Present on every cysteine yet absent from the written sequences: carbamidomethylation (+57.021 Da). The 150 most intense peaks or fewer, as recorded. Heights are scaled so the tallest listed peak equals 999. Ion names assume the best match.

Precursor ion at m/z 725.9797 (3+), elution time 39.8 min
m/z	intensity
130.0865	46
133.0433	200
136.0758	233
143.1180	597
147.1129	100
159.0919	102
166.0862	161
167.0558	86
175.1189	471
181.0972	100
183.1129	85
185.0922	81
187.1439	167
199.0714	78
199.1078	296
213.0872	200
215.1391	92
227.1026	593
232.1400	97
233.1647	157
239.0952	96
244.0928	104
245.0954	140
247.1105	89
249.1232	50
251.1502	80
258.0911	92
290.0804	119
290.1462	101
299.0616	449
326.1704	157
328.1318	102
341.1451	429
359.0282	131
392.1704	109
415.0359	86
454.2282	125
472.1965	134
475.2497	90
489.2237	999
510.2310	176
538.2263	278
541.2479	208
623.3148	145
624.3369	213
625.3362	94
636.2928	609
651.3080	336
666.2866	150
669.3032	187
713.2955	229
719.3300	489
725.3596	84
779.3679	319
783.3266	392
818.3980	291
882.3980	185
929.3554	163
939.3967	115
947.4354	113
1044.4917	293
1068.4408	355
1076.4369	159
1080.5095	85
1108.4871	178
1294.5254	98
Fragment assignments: 133.0433 immonium C(cam); 143.1180 a2+; 175.1189 y1+; 232.1400 y2+; 326.1704 int PEV; 392.1704 y3+; 472.1965 y4-NH3+; 489.2237 y4+; 510.2310 a5+; 538.2263 b5+; 623.3148 a6+; 636.2928 y5+; 651.3080 b6+; 719.3300 y6-CH4SO+; 779.3679 b7+; 783.3266 y6+; 818.3980 y7-CH4SO+; 882.3980 y7+; 939.3967 b8+; 947.4354 y8-CH4SO+; 1044.4917 y9-CH4SO+; 1068.4408 b9+; 1108.4871 y9+; 1294.5254 b11+
ID: LGDDHLQCEPEVM[Oxidation]FPCGR (0.99)
Modifications: oxidation on M13
Monoisotopic mass: 2174.9183 Da
Bond coverage: 12 of 17
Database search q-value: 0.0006
Residues the ladder does not order: L1-H5, P10-E11

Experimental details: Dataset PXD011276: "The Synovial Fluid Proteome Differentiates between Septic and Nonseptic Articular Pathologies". The analysed material came from Equus caballus. Experimental condition: material: synovial fluid; health: osteochondrosis; extract: ProteoMiner low-abundance protein enrichment, on-bead tryptic digest. Peptides were produced with trypsin as the protease. Measurements were performed with Q Exactive as the instrument.